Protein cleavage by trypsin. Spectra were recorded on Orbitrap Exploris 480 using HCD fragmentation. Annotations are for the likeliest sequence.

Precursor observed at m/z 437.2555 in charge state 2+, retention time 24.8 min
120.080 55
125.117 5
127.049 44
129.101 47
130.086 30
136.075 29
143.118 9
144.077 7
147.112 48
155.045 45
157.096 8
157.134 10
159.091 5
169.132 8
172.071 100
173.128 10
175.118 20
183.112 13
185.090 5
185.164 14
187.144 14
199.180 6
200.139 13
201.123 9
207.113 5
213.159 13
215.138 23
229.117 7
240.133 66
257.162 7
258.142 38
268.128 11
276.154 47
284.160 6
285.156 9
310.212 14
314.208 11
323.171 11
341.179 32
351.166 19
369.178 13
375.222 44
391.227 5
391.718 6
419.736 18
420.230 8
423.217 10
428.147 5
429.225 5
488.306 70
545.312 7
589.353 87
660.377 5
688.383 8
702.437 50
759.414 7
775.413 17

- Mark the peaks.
  - 147.11: y1
- 276.15: y2
- 375.22: y3
- 488.31: y4
- 589.35: y5
- 702.44: y6
- 172.07: b2
- 285.16: b3
- 129.10: y1-H2O
- 130.09: y1-NH3
- 258.14: y2-H2O
- 155.05: b2-NH3
- 268.13: b3-NH3
- 369.18: b4-NH3
- 144.08: a2
- 257.16: a3
- 185.16: internal-LV-CO
- 187.14: internal-LT-CO
- 201.12: internal-VE-CO
- 213.16: internal-LV
- 215.14: internal-LT
- 229.12: internal-VE
- 314.21: internal-TLV

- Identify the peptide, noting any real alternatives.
  GNLTLVEK [99%]